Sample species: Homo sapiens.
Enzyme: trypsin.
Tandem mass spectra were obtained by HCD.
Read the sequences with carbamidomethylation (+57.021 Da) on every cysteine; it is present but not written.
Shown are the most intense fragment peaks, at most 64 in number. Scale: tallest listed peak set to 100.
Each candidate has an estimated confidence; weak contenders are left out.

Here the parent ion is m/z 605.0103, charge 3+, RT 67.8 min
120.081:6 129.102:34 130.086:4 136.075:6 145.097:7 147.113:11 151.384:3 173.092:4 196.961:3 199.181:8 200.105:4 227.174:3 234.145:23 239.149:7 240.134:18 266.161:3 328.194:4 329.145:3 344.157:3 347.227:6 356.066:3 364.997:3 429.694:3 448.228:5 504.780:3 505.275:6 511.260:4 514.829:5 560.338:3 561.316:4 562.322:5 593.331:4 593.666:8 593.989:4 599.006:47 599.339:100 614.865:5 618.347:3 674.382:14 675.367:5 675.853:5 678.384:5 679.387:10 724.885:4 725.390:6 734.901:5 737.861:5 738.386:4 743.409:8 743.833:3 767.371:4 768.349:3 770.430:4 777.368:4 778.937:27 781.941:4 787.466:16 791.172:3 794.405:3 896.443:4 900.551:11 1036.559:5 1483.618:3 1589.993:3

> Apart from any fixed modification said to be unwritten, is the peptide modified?
No reportable modification.

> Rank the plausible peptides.
  QKAQEAEKLLNNVISK [0.99]

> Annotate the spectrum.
[(147.113, "y1+"), (234.145, "y2+"), (347.227, "y3+"), (560.338, "y5+"), (674.382, "y6+"), (787.466, "y7+"), (900.551, "y8+"), (514.829, "y9++"), (614.865, "y11++"), (679.387, "y12++"), (743.409, "y13++"), (778.937, "y14++"), (562.322, "y15+++"), (328.194, "b3+"), (129.102, "y1-H2O+"), (130.086, "y1-NH3+"), (770.430, "y7-NH3+"), (734.901, "y13-NH3++"), (239.149, "b2-H2O+"), (240.134, "b2-NH3+"), (120.081, "b2-H2O++"), (767.371, "b7-H2O+"), (768.349, "b7-NH3+"), (896.443, "b8-NH3+"), (448.228, "b8-H2O++"), (504.780, "b9-H2O++"), (505.275, "b9-NH3++"), (561.316, "b10-H2O++"), (618.347, "b11-H2O++"), (675.367, "b12-H2O++"), (675.853, "b12-NH3++"), (724.885, "b13-H2O++"), (725.390, "b13-NH3++"), (781.941, "b14-NH3++"), (599.006, "precursor-H2O+++"), (599.339, "precursor-NH3+++"), (199.181, "int(LL-CO)"), (227.174, "int(LL)"), (329.145, "int(AQE)")]